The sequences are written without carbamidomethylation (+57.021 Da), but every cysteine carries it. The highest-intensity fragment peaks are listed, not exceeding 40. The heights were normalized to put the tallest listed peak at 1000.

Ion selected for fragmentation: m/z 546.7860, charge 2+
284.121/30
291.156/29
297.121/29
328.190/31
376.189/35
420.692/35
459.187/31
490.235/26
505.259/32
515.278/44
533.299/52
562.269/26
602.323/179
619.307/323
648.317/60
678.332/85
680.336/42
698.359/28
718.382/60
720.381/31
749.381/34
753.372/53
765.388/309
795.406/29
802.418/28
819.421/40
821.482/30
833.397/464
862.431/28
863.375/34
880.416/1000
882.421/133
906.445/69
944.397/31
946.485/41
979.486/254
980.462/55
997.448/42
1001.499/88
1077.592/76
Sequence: LVDYNEALR
Confidence: secure, 98%
Modifications: none
Chemical formula: C48H77N13O16
Theoretical neutral mass: 1091.5611 Da
Matched intensity: 44%
Bond coverage: 4 of 8
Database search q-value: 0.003
Protein match: histidine kinase (Fjoh_2085, A5FI60)
Position in protein: 203-211
Species: Flavobacterium johnsoniae
Residues the ladder does not order: N5-R9
What each peak is:
  880.416 y7
  765.388 y6
  979.486 y8
  602.323 y5
  328.190 b3

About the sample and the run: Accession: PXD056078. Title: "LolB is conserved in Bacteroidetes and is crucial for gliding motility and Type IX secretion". The biological material was derived from Flavobacterium johnsoniae. Digestion enzyme: trypsin. Instrument for these spectra: timsTOF Pro.